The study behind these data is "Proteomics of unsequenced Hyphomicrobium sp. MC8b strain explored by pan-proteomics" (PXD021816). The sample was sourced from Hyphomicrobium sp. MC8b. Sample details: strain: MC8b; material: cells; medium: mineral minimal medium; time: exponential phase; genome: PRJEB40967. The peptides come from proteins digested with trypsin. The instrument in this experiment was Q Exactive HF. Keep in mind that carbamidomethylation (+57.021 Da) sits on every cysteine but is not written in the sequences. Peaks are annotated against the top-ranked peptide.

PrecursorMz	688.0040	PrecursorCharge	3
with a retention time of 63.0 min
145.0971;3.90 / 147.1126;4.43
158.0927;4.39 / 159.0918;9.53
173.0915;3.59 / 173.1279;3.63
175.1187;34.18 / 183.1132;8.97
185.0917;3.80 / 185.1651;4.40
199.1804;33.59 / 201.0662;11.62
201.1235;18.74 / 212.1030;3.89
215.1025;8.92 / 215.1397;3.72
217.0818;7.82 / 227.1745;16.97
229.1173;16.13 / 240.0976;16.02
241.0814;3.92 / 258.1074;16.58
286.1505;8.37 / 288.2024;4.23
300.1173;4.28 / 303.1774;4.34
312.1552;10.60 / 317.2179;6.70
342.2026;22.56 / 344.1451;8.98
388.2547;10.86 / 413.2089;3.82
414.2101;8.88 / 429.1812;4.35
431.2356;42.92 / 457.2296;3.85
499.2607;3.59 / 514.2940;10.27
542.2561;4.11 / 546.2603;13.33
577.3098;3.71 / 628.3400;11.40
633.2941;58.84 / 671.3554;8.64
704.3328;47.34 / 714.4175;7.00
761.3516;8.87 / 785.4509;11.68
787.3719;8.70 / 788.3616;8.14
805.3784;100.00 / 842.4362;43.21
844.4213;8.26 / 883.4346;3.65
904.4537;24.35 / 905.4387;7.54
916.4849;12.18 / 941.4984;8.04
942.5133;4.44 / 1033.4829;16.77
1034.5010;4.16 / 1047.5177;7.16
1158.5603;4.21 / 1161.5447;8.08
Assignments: 175.12 is y1 +R; 303.18 is y2 +Q; 431.24 is y3 +Q; 546.26 is y4 +D; 633.29 is y5 +S; 704.33 is y6 +A; 805.38 is y7 +T; 904.45 is y8 +V; 1033.48 is y9 +E; 1161.54 is y10 +Q; 227.17 is b2 +IL; 342.20 is b3 +D; 671.36 is b6 +LDT; 1158.56 is b10; 158.09 is y1-NH3; 286.15 is y2-NH3; 414.21 is y3-NH3; 787.37 is y7-H2O; 788.36 is y7-NH3; 883.43 is b8-H2O; 199.18 is a2; 145.10 is internal TA-CO; 173.09 is internal TA; 173.13 is internal VT-CO; 183.11 is internal VT-H2O; 201.12 is internal VT; 217.08 is internal DT; 229.12 is internal LD; 240.10 is internal EQ-H2O; 258.11 is internal EQ; 344.15 is internal DLD; 457.23 is internal LDLD
Leading candidate: ILDLDTTEQEVTASDQQR
Est. probability: 99%
Calculated mass: 2060.9862 Da
Precursor mass error: +1.9 ppm
Matched intensity: 70%
Bond coverage: 13 of 17
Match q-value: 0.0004